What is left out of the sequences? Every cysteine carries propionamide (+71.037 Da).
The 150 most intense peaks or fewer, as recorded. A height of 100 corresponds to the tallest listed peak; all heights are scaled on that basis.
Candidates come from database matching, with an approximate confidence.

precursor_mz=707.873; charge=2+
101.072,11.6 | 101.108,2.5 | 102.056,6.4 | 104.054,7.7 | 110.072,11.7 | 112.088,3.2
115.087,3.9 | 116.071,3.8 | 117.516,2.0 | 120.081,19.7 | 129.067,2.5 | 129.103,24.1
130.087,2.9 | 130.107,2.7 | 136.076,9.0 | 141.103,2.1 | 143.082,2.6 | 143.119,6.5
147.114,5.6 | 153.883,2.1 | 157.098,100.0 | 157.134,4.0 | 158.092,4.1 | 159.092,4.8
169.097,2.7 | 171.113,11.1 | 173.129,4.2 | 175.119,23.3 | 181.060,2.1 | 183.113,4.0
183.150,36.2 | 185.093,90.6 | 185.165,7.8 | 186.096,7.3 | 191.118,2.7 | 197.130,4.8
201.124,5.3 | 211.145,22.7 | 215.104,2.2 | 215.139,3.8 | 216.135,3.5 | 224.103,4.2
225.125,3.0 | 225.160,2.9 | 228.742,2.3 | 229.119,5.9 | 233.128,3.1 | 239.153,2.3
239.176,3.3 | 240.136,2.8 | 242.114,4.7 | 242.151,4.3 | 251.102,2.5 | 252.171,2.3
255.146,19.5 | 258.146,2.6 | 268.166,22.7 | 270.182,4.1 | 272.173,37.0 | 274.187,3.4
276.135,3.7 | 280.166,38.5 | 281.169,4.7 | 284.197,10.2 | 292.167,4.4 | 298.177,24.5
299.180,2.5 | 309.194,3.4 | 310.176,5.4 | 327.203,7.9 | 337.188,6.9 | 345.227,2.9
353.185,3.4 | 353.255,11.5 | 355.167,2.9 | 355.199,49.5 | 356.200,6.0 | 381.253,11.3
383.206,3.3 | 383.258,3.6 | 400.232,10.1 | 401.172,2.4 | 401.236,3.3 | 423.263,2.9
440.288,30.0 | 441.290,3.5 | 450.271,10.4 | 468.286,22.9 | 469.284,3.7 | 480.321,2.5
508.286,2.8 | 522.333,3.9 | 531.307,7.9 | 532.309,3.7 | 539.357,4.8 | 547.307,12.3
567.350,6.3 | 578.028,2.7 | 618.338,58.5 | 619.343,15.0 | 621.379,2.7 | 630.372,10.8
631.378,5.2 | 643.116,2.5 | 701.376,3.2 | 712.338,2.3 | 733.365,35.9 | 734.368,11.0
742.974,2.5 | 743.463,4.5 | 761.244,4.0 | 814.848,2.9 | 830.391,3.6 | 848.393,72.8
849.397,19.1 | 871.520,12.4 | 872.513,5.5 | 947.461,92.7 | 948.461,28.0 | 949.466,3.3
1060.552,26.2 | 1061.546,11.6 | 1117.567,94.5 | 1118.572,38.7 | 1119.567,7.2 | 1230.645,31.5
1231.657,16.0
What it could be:
  SPLGLVDDAFQPR [99%]
Modifications: none
Chemical formula: C63H99N17O20
Calculated monoisotopic mass: 1413.7252 Da
Matched intensity: 79%
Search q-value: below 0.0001
Observed mass: 1413.731 Da
Peak assignments: 101.072 immonium Q, 112.088 immonium R-NH3, 120.081 immonium F, 143.119 internal LG-CO, 157.098 a2, 158.092 y1-NH3, 171.113 internal LG, 175.119 y1, 183.150 internal PL-CO, 185.093 b2, 186.096 b2 isotope, 211.145 internal PL, 215.104 internal VD, 255.146 y2-NH3, 268.166 internal PLG, 270.182 a3, 272.173 y2, 276.135 internal FQ, 280.166 b3-H2O, 281.169 b3-H2O isotope, 284.197 internal LGL, 298.177 b3, 299.180 b3 isotope, 327.203 a4, 337.188 b4-H2O, 355.199 b4, 356.200 b4 isotope, 381.253 internal PLGL, 383.206 y3-NH3, 400.232 y3, 401.236 y3 isotope, 440.288 a5, 441.290 a5 isotope, 450.271 b5-H2O, 468.286 b5, 480.321 internal PLGLV, 539.357 a6, 567.350 b6, 618.338 y5, 619.343 y5 isotope, 733.365 y6, 734.368 y6 isotope, 848.393 y7, 849.397 y7 isotope, 947.461 y8, 948.461 y8 isotope, 949.466 y8 2nd isotope, 1060.552 y9, 1061.546 y9 isotope, 1117.567 y10, 1118.572 y10 isotope, 1119.567 y10 2nd isotope, 1230.645 y11, 1231.657 y11 isotope

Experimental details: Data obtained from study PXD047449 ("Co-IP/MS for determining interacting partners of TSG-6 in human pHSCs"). The analysed material came from Homo sapiens. Recorded for this sample: material: primary hepatic stellate cells; treatment: vehicle (PBS); time: 2 h; extract: anti-His tag co-immunoprecipitation. Proteolysis was carried out with trypsin. Fragmentation: HCD; instrument: Orbitrap Fusion.